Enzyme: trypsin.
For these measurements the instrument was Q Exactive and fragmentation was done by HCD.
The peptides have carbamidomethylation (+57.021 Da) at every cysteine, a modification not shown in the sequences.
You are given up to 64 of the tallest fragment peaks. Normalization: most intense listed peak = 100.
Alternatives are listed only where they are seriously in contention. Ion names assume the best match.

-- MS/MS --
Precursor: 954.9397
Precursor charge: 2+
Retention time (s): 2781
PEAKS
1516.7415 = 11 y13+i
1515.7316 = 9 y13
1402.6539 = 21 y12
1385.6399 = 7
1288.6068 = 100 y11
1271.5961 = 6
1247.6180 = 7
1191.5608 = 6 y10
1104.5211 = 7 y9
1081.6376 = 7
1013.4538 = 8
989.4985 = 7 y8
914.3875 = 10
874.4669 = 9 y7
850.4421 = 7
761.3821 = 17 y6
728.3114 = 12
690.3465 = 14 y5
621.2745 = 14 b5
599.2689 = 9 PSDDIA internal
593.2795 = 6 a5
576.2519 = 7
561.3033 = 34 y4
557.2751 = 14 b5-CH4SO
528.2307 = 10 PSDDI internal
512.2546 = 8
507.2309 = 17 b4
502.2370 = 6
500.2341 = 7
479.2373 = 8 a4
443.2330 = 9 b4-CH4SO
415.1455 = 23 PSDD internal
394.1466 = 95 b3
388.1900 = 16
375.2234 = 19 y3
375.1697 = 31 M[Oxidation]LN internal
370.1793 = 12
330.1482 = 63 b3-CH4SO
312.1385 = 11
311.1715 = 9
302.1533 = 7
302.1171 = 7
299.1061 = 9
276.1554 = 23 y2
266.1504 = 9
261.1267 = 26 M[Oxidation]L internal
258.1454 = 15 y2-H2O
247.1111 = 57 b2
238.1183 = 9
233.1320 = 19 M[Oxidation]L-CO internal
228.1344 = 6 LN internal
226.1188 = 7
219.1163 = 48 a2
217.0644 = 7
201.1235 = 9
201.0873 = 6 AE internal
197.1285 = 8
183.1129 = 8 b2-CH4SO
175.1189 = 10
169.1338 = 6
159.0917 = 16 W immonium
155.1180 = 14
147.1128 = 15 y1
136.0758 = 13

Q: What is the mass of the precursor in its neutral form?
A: First m/z − 1.00728, then × 2: 1907.865 Da.

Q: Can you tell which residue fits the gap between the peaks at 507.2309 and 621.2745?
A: The observed gap, 114.0436, agrees with the residue mass of asparagine (N), 114.0429.

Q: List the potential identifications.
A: M[Oxidation]VM[Oxidation]LNPSDDIAEWVEK (confident, 99%)